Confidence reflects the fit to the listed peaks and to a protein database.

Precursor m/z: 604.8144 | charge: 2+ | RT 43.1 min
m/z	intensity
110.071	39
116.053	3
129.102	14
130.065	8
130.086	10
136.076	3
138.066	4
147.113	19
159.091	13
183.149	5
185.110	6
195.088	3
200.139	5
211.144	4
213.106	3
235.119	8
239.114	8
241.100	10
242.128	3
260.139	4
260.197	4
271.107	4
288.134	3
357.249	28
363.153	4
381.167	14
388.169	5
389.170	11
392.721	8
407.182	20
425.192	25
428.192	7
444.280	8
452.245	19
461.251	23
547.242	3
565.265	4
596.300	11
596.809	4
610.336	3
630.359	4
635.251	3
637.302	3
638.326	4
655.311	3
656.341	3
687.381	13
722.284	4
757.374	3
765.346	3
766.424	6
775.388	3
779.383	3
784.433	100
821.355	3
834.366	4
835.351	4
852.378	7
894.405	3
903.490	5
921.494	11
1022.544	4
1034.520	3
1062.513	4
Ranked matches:
1. WTHPGWSPLK, probability 99%
PTMs: none | Theoretical neutral mass: 1207.6138 Da | Bonds covered: 9 of 9
Fragment ions:
784.433  y_7
110.071  imm H
357.249  y_3
425.192  b_3
461.251  y_8++
407.182  b_3-H2O
147.113  y_1
452.245  y_8-H2O++
129.102  y_1-H2O
687.381  y_6
159.091  imm W
921.494  y_8
596.300  precursor-NH3++
130.086  y_1-NH3
392.721  y_7++
444.280  y_4
235.119  internal HP
239.114  internal TH
852.378  b_7
428.192  internal PGWS
766.424  y_7-H2O
903.490  y_8-H2O
183.149  internal PL-CO
1022.544  y_9
630.359  y_5
638.326  internal PGWSPL
834.366  b_7-H2O
260.197  y_2
260.139  a_2
1062.513  b_9
211.144  internal PL
288.134  b_2
1034.520  a_9
765.346  b_6

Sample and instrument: Origin (species): Homo sapiens. The method of fragmentation was HCD.